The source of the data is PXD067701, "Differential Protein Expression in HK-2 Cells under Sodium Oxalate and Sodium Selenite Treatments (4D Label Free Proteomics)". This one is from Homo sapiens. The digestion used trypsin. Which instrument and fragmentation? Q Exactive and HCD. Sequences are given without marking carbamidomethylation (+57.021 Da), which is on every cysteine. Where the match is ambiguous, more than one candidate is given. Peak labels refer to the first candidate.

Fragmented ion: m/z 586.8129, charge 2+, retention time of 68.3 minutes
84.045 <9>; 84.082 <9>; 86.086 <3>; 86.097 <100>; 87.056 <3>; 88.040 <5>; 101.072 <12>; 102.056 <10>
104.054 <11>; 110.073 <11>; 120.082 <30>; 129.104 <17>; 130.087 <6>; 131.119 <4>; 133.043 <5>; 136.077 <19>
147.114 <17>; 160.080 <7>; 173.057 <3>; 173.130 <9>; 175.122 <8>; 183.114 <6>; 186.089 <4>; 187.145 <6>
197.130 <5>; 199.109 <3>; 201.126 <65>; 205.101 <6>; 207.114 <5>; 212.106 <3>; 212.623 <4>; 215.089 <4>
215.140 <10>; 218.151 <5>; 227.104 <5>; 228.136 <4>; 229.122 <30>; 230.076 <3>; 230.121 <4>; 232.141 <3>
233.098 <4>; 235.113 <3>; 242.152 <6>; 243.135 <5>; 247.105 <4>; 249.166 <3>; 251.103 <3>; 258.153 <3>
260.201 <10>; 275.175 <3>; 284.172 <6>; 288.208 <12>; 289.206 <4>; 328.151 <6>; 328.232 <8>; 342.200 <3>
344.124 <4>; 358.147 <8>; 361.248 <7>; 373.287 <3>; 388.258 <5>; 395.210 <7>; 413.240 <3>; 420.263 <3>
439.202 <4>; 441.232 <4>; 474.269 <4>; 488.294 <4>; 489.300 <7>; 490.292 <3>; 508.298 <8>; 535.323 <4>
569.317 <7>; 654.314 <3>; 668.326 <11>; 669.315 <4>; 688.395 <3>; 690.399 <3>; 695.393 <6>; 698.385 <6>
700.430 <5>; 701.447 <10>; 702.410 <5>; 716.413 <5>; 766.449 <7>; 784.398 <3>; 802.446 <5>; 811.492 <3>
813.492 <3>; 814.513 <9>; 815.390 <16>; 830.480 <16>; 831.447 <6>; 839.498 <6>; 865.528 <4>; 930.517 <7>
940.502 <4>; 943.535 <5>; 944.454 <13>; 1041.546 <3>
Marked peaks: 147.114 is y1, 260.201 is y2, 388.258 is y3, 535.323 is y4, 698.385 is y5, 940.502 is y7, 1041.546 is y8, 233.098 is b2, 129.104 is y1-H2O, 130.087 is y1-NH3, 215.089 is b2-H2O, 344.124 is b3-H2O, 205.101 is a2, 84.045 is E-H2O immonium, 84.082 is K-NH3 immonium, 86.097 is L/I immonium, 101.072 is Q immonium, 102.056 is E immonium, 104.054 is M immonium, 120.082 is F immonium, 136.077 is Y immonium
First choice: MTELYFQLK
Estimated probability: 90%
Chemical formula: C55H85N11O15S
Monoisotopic mass: 1171.5947 Da
Precursor mass error: +14.1 ppm
Backbone bonds with an ion: 7 of 8
Stretches of unproven order: E3-L4